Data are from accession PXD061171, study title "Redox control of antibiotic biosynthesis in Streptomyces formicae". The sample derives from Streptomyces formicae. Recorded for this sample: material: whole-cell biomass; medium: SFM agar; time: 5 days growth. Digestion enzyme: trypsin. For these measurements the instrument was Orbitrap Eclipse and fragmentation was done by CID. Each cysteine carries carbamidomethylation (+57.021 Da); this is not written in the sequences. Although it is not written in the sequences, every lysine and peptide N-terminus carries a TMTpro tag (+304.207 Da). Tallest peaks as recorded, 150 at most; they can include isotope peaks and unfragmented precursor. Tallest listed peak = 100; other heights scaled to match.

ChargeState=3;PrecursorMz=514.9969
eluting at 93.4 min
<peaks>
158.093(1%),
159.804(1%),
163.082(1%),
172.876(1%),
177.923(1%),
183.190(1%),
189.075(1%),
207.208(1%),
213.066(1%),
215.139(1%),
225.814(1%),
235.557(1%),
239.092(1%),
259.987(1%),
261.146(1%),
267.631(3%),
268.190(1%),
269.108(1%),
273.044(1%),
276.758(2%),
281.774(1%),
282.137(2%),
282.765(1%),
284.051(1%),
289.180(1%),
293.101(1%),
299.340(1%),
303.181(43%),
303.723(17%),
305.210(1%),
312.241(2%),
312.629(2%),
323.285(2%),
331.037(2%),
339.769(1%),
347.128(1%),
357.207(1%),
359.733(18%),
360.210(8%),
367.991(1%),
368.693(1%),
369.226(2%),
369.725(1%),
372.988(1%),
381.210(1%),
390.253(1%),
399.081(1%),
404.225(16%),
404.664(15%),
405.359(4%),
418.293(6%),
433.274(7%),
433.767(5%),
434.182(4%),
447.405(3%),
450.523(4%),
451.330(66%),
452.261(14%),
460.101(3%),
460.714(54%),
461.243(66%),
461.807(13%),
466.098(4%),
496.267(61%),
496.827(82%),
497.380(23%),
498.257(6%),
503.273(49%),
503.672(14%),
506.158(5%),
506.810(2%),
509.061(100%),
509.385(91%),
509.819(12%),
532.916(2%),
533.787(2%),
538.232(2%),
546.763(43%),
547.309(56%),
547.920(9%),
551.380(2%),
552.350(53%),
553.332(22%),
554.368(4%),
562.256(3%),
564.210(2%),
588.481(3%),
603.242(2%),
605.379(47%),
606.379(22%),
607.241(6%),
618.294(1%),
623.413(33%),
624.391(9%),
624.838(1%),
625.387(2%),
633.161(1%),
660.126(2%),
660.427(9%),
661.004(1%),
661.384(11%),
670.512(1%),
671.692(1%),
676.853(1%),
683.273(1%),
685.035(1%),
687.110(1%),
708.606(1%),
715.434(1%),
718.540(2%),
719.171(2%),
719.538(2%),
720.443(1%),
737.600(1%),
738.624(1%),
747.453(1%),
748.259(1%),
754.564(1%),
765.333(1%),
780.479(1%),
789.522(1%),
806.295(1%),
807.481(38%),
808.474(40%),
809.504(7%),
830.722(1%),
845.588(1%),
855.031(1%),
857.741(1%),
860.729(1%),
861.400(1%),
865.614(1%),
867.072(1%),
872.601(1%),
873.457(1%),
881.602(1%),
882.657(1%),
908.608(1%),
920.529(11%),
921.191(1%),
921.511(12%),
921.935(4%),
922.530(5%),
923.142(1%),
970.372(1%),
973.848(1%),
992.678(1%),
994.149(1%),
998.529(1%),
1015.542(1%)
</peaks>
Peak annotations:
* 451.330 = y1
* 552.350 = y2
* 623.413 = y3
* 506.810 = y6²⁺
* 418.293 = b1
* 660.427 = b3
* 807.481 = b4
* 605.379 = y3-H2O
* 359.733 = y4-H2O²⁺
* 433.274 = y5-H2O²⁺
* 433.767 = y5-NH3²⁺
* 461.243 = int EFIA
* 305.210 = intact tag
* 606.379 = y3-H2O iso1
Proposed sequence: IIEFIATK
Confidence: almost certain
PTMs: only the fixed ones; Monoisotopic mass: 1541.9678 Da; Share of listed intensity explained: 27%; Backbone bonds with an ion: 7 of 7; Protein match: YCII-related domain-containing protein (KY5_7083c, A0A291QK68); Protein positions: 78-85; Organism: Streptomyces formicae; Order not shown by the fragments: none